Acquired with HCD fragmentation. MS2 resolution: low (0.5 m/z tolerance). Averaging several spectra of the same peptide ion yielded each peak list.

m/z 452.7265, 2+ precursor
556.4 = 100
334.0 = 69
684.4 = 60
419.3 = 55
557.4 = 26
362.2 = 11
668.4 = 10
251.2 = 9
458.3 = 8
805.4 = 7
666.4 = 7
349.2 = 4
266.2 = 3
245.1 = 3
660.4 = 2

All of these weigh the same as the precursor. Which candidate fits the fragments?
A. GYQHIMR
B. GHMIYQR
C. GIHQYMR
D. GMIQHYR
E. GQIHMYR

Answer: A
The counts of b and y ions that match are 4 for A, 0 for B, 0 for C, 0 for D and 0 for E.

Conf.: 0.95
Explained peaks:
ion	m/z
b3	349.2
y3	419.3
a4	458.3
y4	556.4
y4 13C	557.4
y5-H2O	666.4
y5	684.4